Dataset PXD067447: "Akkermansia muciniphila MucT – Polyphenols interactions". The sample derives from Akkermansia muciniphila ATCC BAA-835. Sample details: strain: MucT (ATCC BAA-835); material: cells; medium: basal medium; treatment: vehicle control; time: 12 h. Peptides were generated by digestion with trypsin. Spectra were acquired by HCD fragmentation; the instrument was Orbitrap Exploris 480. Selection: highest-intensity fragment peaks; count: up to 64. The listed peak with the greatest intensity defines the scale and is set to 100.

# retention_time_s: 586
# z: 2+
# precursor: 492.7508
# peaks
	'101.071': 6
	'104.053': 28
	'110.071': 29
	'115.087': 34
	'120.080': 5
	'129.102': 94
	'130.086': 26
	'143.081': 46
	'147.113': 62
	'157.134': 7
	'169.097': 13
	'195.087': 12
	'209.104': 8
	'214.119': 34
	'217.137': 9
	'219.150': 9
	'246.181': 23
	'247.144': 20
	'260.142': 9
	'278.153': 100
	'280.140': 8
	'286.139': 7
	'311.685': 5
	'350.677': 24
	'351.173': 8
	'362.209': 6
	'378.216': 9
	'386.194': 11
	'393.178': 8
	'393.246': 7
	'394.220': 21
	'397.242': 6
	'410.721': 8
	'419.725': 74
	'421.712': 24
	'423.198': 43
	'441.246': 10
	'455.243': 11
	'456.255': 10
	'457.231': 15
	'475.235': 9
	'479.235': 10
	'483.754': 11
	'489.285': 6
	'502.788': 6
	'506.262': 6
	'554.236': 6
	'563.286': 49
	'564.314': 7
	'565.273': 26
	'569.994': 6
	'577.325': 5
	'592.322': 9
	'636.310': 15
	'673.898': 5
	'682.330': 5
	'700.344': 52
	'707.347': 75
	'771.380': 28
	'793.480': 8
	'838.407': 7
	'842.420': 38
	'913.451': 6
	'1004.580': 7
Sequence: AAAAHGLDMK (confident, 99%)
Modified residues: none; Molecular formula: C41H69N13O13S; Theoretical neutral mass: 983.4859 Da; Share of listed intensity explained: 70%; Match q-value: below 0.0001; Protein: D,D-heptose 1,7-bisphosphate phosphatase (Amuc_0413, B2UND9); Residues: 110-119; Organism: Akkermansia muciniphila; Precursor neutral mass: 983.487 Da; Residues the ladder does not order: none
Peak assignments: y_1 +K (147.113) | y_2 +M (278.153) | y_3 +D (393.178) | y_4 +L (506.262) | y_5 +G (563.286) | y_6 +H (700.344) | y_6++ (350.677) | y_7 +A (771.380) | y_7++ (386.194) | y_8 +A (842.420) | y_8++ (421.712) | y_9 +A (913.451) | y_9++ (457.231) | b_2 +AA (143.081) | b_3 +A (214.119) | b_6 +AHG (479.235) | b_7 +L (592.322) | b_8 +D (707.347) | y_1-H2O (129.102) | y_1-NH3 (130.086) | y_2-H2O (260.142) | y_6-H2O (682.330) | a_2 (115.087) | int(HG) (195.087) | int(AH) (209.104) | int(AAH) (280.140) | int(GLD) (286.139) | int(HGLD) (423.198) | immonium M (104.053) | immonium H (110.071)